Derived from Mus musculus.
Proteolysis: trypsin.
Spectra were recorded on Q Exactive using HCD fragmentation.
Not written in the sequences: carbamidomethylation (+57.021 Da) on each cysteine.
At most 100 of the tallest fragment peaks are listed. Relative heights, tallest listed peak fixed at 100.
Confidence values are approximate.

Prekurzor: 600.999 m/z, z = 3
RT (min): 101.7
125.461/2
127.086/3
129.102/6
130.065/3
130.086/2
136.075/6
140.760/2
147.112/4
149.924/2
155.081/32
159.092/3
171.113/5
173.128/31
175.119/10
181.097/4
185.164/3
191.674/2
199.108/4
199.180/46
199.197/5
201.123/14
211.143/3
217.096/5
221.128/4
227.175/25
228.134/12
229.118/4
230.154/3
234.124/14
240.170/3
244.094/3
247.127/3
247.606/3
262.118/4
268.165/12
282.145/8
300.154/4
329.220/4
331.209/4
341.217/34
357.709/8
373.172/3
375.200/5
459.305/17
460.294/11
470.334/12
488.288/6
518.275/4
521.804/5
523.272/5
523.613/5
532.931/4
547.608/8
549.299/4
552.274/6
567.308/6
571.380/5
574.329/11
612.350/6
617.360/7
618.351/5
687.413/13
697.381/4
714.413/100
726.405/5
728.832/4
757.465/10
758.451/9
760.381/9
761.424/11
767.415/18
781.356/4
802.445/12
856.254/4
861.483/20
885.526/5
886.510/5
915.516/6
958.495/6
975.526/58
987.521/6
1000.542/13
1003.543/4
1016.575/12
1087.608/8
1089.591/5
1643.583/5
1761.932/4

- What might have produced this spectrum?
  PGLPTTFATLDIDGVRK
Conf.: 99%
Not ruled out: none

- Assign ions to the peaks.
  155.081 -> b2, 767.415 -> y14²⁺, 459.305 -> y4, 687.413 -> y6, 1016.575 -> y9, 802.445 -> y7, 268.165 -> b3, 574.329 -> y5, 1087.608 -> y10, 129.102 -> y1-H2O, 567.308 -> b6, 915.516 -> y8, 147.112 -> y1, 549.299 -> b6-H2O, 240.170 -> a3, 127.086 -> a2, 230.154 -> y4²⁺, 130.086 -> y1-NH3

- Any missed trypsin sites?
  1; cleavage was missed after R16.

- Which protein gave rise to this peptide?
  Gephyrin (Gphn, Q8BUV3), residues 636 to 652.

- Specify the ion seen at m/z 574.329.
  The peak at m/z 574.329 is y5: the last 5 residues (DGVRK), charge 1+.

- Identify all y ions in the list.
  y1, y4, y5, y6, y7, y8, y9, y10 and y14.